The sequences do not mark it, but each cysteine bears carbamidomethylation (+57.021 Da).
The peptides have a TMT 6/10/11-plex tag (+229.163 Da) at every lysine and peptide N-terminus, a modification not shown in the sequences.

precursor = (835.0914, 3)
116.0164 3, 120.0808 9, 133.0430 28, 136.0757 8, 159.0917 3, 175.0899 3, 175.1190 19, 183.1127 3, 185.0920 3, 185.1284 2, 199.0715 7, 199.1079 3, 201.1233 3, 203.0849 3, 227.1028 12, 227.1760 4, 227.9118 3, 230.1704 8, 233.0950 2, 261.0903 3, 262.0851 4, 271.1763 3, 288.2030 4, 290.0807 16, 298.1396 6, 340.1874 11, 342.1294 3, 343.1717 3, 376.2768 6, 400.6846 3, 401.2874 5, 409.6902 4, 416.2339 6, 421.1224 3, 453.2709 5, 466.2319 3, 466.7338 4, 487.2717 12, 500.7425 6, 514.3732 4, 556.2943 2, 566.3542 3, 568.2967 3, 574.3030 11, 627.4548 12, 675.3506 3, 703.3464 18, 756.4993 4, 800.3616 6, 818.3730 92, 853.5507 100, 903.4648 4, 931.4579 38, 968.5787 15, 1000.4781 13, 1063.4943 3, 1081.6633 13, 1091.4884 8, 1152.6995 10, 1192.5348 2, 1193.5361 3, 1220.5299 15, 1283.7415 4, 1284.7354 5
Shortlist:
1) GEASEDLCEMALDPELLLLR (prob. 0.99)
Molecular formula: C104[13C]4H180N25[15N]O37S2
Precursor mass error: -1.0 ppm
Intensity explained: 85%
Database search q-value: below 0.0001
Neutral mass: 2502.252 Da
Residues the ladder does not order: G1-E2
Interpreted peaks:
116.0164 3 <?>, 120.0808 9 <?>, 133.0430 28 <imm. C(cam)>, 136.0757 8 <?>, 159.0917 3 <?>, 175.0899 3 <int. MA-CO>, 175.1190 19 <y1>, 183.1127 3 <?>, 185.0920 3 <?>, 185.1284 2 <int. AL>, 199.0715 7 <?>, 199.1079 3 <int. PE-CO>, 201.1233 3 <?>, 203.0849 3 <int. MA>, 227.1028 12 <int. PE>, 227.1760 4 <int. LL>, 227.9118 3 <?>, 230.1704 8 <tag ion>, 233.0950 2 <int. EM-CO>, 261.0903 3 <int. EM>, 262.0851 4 <int. CE-CO>, 271.1763 3 <y2-NH3>, 288.2030 4 <y2>, 290.0807 16 <int. CE>, 298.1396 6 <?>, 340.1874 11 <int. PEL>, 342.1294 3 <int. DPE>, 343.1717 3 <?>, 376.2768 6 <?>, 400.6846 3 <?>, 401.2874 5 <y3>, 409.6902 4 <?>, 416.2339 6 <b2>, 421.1224 3 <int. CEM>, 453.2709 5 <int. PELL>, 466.2319 3 <?>, 466.7338 4 <?>, 487.2717 12 <b3>, 500.7425 6 <?>, 514.3732 4 <y4>, 556.2943 2 <b4-H2O>, 566.3542 3 <int. PELLL>, 568.2967 3 <?>, 574.3030 11 <b4>, 627.4548 12 <y5>, 675.3506 3 <a5>, 703.3464 18 <b5>, 756.4993 4 <y6>, 800.3616 6 <b6-H2O>, 818.3730 92 <b6>, 853.5507 100 <y7>, 903.4648 4 <a7>, 931.4579 38 <b7>, 968.5787 15 <y8>, 1000.4781 13 <?>, 1063.4943 3 <a8>, 1081.6633 13 <y9>, 1091.4884 8 <b8>, 1152.6995 10 <y10>, 1192.5348 2 <a9>, 1193.5361 3 <a9 13C>, 1220.5299 15 <b9>, 1283.7415 4 <y11>, 1284.7354 5 <y11 13C>

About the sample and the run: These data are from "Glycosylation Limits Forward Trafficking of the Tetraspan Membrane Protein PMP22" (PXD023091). The sample was obtained from Homo sapiens. Conditions of this sample: strain: HEK293; material: cell lysate; treatment: anti-myc co-immunoprecipitation (PMP22 bait); extract: anti-myc immunoprecipitate; method: TMT 6-plex, MudPIT LC-MS/MS. The peptides come from proteins digested with trypsin. For these spectra the fragmentation method was HCD.